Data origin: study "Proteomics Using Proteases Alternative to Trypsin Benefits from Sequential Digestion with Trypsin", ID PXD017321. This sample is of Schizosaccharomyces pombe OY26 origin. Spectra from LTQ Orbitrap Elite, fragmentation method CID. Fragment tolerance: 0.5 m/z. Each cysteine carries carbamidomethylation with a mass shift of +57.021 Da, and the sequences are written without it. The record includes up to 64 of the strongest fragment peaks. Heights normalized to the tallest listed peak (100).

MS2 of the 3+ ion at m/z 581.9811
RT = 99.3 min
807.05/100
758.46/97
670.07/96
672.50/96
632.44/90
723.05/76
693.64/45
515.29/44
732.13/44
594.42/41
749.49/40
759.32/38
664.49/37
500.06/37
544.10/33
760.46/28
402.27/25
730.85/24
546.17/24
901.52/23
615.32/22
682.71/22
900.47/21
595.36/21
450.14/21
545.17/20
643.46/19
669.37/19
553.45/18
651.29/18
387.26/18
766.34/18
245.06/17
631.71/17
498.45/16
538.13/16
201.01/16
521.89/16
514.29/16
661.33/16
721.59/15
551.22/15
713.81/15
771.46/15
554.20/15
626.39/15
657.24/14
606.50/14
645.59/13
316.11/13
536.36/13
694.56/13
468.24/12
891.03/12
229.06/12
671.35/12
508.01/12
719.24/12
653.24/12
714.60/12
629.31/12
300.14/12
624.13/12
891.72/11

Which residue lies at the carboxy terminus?
Leucine or isoleucine, i.e. L/I.

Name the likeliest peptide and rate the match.
DLATWDKAEAQLKAAL (high, 99%)

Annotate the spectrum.
807.05 -> b15++, 758.46 -> y14++, 672.50 -> y12++, 723.05 -> y13++, 515.29 -> y5, 402.27 -> y4, 901.52 -> b8, 615.32 -> b11++, 643.46 -> y6, 521.89 -> y10++, 551.22 -> b10++, 771.46 -> b14++, 626.39 -> y6-NH3, 229.06 -> b2, 300.14 -> b3

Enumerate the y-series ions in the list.
y4, y5, y6, y10, y12, y13 and y14.

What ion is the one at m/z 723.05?
mz=723.05; ion=y13++; description=the last 13 residues (TWDKAEAQLKAAL), charge 2+

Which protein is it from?
Threonine--tRNA ligase, cytoplasmic (ths1, P87144), residues 477 to 492.